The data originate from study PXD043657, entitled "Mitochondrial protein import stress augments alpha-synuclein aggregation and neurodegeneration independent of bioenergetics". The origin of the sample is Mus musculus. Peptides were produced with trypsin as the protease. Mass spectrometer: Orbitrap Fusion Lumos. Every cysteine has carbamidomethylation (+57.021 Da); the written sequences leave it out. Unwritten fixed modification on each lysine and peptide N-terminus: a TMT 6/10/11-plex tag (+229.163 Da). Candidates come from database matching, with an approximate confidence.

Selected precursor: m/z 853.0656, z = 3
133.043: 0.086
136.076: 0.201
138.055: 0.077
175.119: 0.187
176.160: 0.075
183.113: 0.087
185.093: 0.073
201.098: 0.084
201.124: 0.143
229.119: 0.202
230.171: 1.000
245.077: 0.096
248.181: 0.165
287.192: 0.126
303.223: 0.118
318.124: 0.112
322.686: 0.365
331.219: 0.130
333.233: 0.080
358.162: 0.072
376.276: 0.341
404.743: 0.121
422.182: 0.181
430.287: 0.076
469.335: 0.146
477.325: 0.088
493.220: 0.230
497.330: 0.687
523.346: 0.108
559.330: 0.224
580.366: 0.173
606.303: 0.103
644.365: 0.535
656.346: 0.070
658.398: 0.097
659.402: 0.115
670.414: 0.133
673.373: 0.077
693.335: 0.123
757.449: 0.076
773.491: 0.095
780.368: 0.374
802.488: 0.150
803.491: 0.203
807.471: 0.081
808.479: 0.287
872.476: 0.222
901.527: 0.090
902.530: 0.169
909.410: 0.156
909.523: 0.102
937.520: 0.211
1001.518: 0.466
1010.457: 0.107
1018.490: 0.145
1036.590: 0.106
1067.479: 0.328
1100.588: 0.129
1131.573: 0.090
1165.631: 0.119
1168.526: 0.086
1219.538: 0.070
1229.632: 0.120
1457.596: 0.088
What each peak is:
ion	m/z
imm. C(cam)	133.043
y(1)	175.119
internal-SL-H2O	183.113
internal-SL	201.124
internal-LD	229.119
cleaved tag	230.171
internal-DE	245.077
b(1)	287.192
y(2)-NH3	318.124
internal-LDE	358.162
y(3)	422.182
a(3)	469.335
y(4)	493.220
b(3)	497.330
b(4)-CH4SO	580.366
y(5)	606.303
b(4)	644.365
y(6)	693.335
b(5)	757.449
y(7)	780.368
b(6)-CH4SO	808.479
b(6)	872.476
y(8)	909.410
b(7)-CH4SO	937.520
b(7)	1001.518
y(9)	1010.457
b(8)-CH4SO	1036.590
y(10)	1067.479
b(8)	1100.588
b(9)-CH4SO	1165.631
y(11)	1168.526
b(9)	1229.632
y(13)	1457.596
Match: GPIM(ox)LDEVECTGTESSLASCR
ID confidence: secure, 99%
Mods: oxidation on M4
Molecular formula: C100[13C]4H174N27[15N]O40S3
Calculated monoisotopic mass: 2556.1709 Da
Precursor mass error: +1.6 ppm
Intensity explained: 64%
Species: Mus musculus
Neutral mass: 2556.175 Da
Order taken from the database: P2-I3, S19-C20